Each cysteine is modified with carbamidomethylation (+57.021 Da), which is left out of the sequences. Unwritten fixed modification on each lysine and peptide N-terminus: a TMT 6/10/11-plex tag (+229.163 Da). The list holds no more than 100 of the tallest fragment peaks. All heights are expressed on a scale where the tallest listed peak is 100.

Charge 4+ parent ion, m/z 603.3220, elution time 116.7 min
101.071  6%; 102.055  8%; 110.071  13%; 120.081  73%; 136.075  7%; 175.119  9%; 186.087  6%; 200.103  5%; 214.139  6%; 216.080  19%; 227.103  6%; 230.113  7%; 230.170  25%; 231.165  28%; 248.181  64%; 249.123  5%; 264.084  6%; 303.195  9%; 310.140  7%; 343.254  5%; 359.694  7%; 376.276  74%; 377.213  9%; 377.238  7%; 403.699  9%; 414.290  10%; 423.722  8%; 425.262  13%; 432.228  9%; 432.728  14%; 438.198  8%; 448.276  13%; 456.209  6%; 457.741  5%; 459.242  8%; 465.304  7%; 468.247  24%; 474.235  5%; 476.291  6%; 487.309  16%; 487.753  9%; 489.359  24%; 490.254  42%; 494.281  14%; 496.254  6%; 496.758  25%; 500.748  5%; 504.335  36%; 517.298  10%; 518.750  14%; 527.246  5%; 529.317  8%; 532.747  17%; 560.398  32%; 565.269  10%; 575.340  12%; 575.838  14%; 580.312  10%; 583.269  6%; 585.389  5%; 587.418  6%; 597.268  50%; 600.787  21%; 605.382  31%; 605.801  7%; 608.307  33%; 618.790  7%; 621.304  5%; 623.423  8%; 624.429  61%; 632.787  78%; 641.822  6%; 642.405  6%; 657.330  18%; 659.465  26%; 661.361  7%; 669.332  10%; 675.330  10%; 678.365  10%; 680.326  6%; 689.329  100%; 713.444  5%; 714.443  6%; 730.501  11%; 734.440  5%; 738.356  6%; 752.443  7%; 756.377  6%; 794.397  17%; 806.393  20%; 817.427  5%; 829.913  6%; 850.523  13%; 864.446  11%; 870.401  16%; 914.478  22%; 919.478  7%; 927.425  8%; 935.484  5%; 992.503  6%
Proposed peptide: FSCM[Oxidation]VGHEALPLAFTQK
Match confidence: very strong
Could also be: none found
Modified residues: oxidation on M4; Molecular formula: C103[13C]8H174N24[15N]2O29S2; Calculated monoisotopic mass: 2409.2591 Da; Explained intensity: 39%; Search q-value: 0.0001
Ion assignments: 101.071 imm. Q, 102.055 imm. E, 110.071 imm. H, 120.081 imm. F, 230.170 whole tag, 303.195 y3++, 376.276 y1, 377.238 b1, 487.309 y2-NH3, 504.335 y2, 532.747 b7++, 597.268 b8++, 605.382 y3, 632.787 b9++, 680.326 b10-H2O++, 689.329 b10++, 734.440 y4-H2O, 794.397 b12++, 829.913 b13++, 870.401 b5, 927.425 b6
Another precursor seems to contribute: LAPIPETQAVAIK/3 at m/z 603.71, with 414.290 b2, 489.359 y2, 560.398 y3, 624.429 b4, 659.465 y4, 730.501 y5, 850.523 b6

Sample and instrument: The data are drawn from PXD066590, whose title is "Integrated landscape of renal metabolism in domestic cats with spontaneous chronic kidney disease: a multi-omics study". Organism(s): Felis catus. Tissue bead-beaten in RIPA, spiked with beta-lactoglobulin, reduced, alkylated, acetone precipitated, trypsin/Lys-C digested, TMT 6-plex labelled, pooled, RP and SCX cleaned; nanoLC-MS/MS on Orbitrap Fusion Lumos, three injections per TMT set. Protein digestion was performed with trypsin. Mass spectrometer used: Orbitrap Fusion Lumos.